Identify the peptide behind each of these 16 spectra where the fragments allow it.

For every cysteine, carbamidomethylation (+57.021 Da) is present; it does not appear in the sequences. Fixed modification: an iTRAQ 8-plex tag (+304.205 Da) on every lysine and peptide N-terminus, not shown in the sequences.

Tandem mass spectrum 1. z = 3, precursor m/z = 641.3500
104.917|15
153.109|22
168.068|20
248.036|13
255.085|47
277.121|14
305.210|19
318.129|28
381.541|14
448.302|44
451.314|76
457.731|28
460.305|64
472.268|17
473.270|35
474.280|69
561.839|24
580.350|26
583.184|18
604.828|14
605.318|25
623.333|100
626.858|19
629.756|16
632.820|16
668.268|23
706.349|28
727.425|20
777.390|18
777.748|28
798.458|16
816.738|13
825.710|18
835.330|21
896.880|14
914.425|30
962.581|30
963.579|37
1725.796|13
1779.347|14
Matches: not identified

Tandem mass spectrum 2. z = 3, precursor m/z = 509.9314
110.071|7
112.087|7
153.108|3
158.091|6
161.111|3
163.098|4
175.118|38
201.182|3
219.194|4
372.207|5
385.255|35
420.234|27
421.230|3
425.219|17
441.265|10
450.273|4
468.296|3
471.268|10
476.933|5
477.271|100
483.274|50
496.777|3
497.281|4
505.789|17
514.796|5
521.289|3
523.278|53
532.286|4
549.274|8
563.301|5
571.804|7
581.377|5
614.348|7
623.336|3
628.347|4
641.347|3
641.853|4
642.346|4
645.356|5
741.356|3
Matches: {"DESGRLT(+79.97)PLR": "highly likely, 95%"}
Assigned peaks: 175.118 (y1), 385.255 (y3), 420.234 (b1), 549.274 (b2), 425.219 (b5 2+), 158.091 (y1-NH3), 468.296 (y4-H3PO4), 581.377 (y5-H3PO4), 441.265 (y8-H3PO4 2+), 505.789 (y9-H3PO4 2+), 523.278 (b7-H3PO4 2+), 571.804 (b8-H3PO4 2+), 628.347 (b9-H3PO4 2+), 521.289 (a2), 477.271 (p-H3PO4 3+), 112.087 (Imm-R-NH3)

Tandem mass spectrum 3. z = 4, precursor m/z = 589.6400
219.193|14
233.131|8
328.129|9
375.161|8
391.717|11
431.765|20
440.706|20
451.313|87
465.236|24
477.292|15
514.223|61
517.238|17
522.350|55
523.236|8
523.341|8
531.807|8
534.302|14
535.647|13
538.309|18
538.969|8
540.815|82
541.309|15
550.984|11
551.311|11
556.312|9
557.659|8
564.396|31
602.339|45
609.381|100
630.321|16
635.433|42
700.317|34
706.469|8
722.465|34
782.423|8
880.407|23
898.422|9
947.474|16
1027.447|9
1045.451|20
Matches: no reliable match

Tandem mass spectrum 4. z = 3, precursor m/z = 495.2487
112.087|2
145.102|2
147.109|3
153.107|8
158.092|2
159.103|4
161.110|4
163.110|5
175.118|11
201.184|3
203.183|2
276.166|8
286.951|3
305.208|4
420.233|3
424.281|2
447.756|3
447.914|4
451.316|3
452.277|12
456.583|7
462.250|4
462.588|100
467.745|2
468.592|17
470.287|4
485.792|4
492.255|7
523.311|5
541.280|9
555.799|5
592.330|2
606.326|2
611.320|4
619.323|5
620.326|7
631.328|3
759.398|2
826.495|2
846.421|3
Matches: {"FASQRFS(+79.97)TR": "more likely than not, 80%", "none of these": "less likely, 20%"}
Assigned peaks: 175.118 (y1), 276.166 (y2), 452.277 (b1), 523.311 (b2), 447.756 (b5 2+), 158.092 (y1-NH3), 492.255 (y4-H3PO4), 467.745 (y8-H3PO4 2+), 592.330 (b3-H2O), 555.799 (b7-H3PO4 2+), 606.326 (b8-H3PO4 2+), 424.281 (a1), 462.588 (p-H3PO4 3+), 112.087 (Imm-R-NH3)

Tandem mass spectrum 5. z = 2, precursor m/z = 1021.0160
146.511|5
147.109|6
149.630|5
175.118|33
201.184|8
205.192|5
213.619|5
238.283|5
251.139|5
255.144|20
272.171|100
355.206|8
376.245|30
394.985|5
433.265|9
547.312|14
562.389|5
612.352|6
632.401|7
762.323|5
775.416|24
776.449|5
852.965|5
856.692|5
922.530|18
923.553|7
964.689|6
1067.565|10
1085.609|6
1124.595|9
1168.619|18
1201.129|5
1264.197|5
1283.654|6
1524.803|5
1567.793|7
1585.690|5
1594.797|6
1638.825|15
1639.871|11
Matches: {"AGGGIDTPVSTAGTVT(+79.97)PR": "highly likely, 95%"}
Assigned peaks: 175.118 (y1), 272.171 (y2), 376.245 (b1), 433.265 (b2), 547.312 (b4), 775.416 (b6), 255.144 (y2-NH3), 355.206 (y3-H3PO4), 612.352 (y6-H3PO4), 1067.565 (y11-H3PO4), 1168.619 (y12-H3PO4), 1283.654 (y13-H3PO4), 1567.793 (y17-H3PO4)

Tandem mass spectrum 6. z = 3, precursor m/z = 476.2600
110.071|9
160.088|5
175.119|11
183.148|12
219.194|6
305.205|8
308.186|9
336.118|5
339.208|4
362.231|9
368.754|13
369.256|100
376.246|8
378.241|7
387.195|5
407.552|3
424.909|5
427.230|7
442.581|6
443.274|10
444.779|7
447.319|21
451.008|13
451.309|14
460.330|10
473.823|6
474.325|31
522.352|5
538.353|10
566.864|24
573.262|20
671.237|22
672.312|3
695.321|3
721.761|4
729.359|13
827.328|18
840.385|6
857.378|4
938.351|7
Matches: no confident match

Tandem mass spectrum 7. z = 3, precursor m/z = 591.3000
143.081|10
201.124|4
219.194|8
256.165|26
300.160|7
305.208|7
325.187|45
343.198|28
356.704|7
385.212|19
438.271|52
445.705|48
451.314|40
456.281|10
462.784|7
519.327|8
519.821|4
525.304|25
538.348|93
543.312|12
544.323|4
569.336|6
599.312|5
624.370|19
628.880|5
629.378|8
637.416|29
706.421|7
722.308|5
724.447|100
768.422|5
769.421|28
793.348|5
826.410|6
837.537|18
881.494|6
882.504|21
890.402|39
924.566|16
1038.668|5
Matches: {"FM(+15.99)LGLPAGM(+15.99)VEDR": "more likely than not, 65%", "none of these": "less likely, 35%"}
Assigned peaks: 722.308 (y6), 793.348 (y7), 890.402 (y8), 445.705 (y8 2+), 599.312 (b2), 769.421 (b4), 882.504 (b5)

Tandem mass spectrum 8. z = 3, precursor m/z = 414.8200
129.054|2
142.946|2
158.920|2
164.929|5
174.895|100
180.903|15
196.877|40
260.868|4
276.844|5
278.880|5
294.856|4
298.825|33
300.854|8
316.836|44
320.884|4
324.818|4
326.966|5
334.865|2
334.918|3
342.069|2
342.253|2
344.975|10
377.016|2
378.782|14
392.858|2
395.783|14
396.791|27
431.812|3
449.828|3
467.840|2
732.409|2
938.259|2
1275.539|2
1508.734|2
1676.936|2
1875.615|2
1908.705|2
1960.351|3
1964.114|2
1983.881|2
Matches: unknown

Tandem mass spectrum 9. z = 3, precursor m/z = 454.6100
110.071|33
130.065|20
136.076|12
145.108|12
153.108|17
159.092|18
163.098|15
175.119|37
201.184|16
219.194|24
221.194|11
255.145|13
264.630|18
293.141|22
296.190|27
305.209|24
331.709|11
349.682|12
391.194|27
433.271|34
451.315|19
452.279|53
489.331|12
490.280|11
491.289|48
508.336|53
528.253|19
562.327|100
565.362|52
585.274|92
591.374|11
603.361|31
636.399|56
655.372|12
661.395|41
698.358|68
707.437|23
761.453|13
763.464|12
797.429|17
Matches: {"FLAAM(+15.99)GK": "highly likely, 95%"}
Assigned peaks: 451.315 (y1), 508.336 (y2), 655.372 (y3), 452.279 (b1), 565.362 (b2), 636.399 (b3), 707.437 (b4), 591.374 (y3-CH4SO), 433.271 (p-CH4SO 3+), 305.209 (intact tag)

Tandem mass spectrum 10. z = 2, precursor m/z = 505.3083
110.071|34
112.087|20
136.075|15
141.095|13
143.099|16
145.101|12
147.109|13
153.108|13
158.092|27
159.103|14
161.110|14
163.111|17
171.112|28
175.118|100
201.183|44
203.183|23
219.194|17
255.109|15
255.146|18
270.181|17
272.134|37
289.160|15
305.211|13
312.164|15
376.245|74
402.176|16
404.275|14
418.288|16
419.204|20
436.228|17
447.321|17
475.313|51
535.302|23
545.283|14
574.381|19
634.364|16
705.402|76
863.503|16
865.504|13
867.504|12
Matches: {"IVGFGGR": "less likely, 25%", "none of these": "more likely than not, 75%"}
Assigned peaks: 175.118 (y1), 289.160 (y3), 436.228 (y4), 574.381 (b3), 158.092 (y1-NH3), 272.134 (y3-NH3), 419.204 (y4-NH3), 112.087 (Imm-R-NH3), 305.211 (intact tag)

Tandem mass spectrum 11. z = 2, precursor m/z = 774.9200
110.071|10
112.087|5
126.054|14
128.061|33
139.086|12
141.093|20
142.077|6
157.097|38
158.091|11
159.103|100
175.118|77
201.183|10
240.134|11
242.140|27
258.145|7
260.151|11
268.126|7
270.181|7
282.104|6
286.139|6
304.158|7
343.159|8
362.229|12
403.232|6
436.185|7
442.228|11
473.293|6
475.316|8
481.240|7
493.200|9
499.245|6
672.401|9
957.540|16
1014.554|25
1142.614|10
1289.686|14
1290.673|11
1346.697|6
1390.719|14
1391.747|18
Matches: no confident match

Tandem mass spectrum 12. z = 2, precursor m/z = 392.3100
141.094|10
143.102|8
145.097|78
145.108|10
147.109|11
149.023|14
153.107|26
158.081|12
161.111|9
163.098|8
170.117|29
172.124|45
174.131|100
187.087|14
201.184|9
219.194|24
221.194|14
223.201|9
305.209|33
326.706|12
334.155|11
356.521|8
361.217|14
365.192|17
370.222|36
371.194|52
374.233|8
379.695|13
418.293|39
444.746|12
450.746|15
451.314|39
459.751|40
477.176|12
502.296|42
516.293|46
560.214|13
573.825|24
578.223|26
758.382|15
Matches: not identified

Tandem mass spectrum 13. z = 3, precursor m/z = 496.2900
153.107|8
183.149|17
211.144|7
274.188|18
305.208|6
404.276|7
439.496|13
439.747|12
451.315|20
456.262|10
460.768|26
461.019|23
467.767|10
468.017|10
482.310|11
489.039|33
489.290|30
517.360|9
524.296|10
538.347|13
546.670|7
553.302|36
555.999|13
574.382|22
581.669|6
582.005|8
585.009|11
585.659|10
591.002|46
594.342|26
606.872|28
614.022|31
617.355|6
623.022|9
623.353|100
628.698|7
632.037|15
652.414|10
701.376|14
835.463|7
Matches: {"IGTCVVAPLPR": "less likely, 30%", "none of these": "more likely than not, 70%"}
Assigned peaks: 482.310 (y4), 652.414 (y6), 456.262 (y8 2+), 835.463 (b5)

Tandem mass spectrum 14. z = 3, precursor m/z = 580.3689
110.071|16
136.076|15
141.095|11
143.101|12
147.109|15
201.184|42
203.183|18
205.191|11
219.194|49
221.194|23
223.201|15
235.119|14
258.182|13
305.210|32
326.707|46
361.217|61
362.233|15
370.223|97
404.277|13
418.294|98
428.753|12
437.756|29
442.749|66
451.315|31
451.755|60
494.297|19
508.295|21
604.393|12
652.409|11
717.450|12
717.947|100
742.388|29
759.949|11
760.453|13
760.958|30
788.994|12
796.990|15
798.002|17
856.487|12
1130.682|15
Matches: {"GFTFVKK": "about even, 55%", "none of these": "about even, 45%"}
Assigned peaks: 451.315 (y1), 362.233 (b1), 856.487 (b5), 305.210 (intact tag)

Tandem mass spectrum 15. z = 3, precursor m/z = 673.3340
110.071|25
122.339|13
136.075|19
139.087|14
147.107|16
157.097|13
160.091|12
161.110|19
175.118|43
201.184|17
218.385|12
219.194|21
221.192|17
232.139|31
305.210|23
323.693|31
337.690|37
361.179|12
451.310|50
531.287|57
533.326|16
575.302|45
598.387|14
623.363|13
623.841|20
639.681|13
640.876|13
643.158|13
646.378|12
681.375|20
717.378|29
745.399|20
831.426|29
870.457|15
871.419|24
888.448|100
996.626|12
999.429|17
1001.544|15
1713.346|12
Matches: {"SNS(+79.97)VASSIGNSVAVEGR": "more likely than not, 65%", "S(+79.97)NSVASSIGNSVAVEGR": "less likely, 35%"}
Assigned peaks (top candidate): 175.118 (y1), 232.139 (y2), 361.179 (y3), 531.287 (y5), 717.378 (y7), 831.426 (y8), 888.448 (y9), 1001.544 (y10), 871.419 (y9-NH3), 575.302 (b3-H3PO4), 999.429 (b7-H2O), 305.210 (intact tag)

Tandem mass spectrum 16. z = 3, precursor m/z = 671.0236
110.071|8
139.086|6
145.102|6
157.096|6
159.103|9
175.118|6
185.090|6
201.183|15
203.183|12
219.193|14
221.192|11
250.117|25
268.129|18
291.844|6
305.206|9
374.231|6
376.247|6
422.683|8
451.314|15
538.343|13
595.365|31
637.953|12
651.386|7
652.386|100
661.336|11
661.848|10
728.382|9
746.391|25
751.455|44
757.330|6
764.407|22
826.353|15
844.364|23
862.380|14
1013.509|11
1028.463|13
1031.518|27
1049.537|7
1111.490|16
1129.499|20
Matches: {"S(+79.97)TTTSPSTIVGGSK": "more likely than not, 65%", "ST(+79.97)TTSPSTIVGGSK": "less likely, 15%", "STT(+79.97)TSPSTIVGGSK": "less likely, 10%"}
Assigned peaks (top candidate): 451.314 (y1), 538.343 (y2), 595.365 (y3), 652.386 (y4), 751.455 (y5), 862.380 (b5), 757.330 (b4-H2O), 764.407 (b5-H3PO4), 844.364 (b5-H2O), 1049.537 (b8-H3PO4), 1129.499 (b8-H2O), 157.096 (internal VG), 185.090 (internal SP)

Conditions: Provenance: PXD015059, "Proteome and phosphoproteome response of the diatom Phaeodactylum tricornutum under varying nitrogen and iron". This one is from Phaeodactylum tricornutum. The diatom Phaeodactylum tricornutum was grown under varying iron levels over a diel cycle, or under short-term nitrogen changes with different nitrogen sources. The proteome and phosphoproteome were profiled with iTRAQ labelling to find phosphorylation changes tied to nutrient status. Proteolysis: trypsin. What were the spectra measured on? LTQ Orbitrap Velos.